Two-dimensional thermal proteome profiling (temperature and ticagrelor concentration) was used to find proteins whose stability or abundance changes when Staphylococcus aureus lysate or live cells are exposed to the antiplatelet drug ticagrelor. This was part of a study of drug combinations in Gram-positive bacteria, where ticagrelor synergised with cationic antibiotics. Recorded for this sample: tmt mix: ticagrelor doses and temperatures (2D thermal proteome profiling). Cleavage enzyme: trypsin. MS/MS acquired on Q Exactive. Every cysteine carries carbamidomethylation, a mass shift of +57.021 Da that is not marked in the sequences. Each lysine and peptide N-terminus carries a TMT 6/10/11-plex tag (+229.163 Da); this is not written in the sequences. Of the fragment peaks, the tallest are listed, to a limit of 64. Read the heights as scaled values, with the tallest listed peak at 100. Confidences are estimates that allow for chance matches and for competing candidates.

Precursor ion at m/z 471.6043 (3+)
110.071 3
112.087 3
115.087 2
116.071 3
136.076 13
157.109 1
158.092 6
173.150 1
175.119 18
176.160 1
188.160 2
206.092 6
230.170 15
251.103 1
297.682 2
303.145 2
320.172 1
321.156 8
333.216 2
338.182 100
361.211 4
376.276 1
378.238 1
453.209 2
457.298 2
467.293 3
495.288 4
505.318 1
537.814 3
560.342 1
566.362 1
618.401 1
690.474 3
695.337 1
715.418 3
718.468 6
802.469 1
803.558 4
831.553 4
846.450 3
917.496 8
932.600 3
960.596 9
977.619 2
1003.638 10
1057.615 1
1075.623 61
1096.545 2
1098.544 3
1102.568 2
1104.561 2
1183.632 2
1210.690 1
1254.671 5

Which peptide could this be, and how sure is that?
MKIEDYR
Confidence: 99%

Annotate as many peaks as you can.
112.087 imm(R-NH3), 136.076 imm(Y), 157.109 y1-H2O, 158.092 y1-NH3, 175.119 y1, 230.170 tag ion, 320.172 y2-H2O, 321.156 y2-NH3, 333.216 a1, 338.182 y2, 361.211 b1, 453.209 y3, 690.474 a2, 695.337 y5, 715.418 int(KIED), 718.468 b2, 803.558 a3, 831.553 b3, 932.600 a4, 960.596 b4, 1057.615 b5-H2O, 1075.623 b5